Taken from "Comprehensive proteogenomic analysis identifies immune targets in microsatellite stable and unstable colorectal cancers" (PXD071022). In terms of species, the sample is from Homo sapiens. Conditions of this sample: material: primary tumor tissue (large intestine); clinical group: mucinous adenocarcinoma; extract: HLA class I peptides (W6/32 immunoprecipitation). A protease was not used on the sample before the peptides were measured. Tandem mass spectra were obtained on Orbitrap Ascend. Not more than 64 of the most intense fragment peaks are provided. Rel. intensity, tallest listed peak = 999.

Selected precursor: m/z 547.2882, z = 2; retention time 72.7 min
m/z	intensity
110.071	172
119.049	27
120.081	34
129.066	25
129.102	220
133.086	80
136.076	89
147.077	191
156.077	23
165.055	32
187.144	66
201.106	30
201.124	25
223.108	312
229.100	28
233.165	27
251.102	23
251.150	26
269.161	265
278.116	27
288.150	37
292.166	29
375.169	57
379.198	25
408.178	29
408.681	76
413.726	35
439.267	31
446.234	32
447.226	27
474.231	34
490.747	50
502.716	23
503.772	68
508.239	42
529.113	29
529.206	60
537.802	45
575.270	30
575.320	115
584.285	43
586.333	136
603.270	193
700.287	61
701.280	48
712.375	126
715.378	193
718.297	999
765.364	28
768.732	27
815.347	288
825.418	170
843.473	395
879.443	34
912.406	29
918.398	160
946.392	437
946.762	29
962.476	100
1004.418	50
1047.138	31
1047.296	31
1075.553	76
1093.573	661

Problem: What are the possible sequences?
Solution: SYKEFAVHL (0.99)

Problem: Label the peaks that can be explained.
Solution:
1093.573 parent+
843.473 y(7)+
223.108 a(2)+
269.161 y(2)+
715.378 y(6)+
110.071 H immonium
825.418 b(7)+
586.333 y(5)+
962.476 b(8)+
136.076 Y immonium
503.772 y(8)++
508.239 b(4)+
413.726 y(7)-NH3++
120.081 F immonium
439.267 y(4)+
447.226 int. EFAV
251.150 y(2)-H2O+
379.198 b(3)+
251.102 b(2)+
Probably co-isolated: RMWEDPMGA (2+, m/z 546.73): y(2)+ 147.077, y(3)+ 278.116, b(2)+ 288.150, y(4)+ 375.169, b(3)+ 474.231, b(4)+ 603.270, b(5)+ 718.297, b(6)+ 815.347, b(7)+ 946.392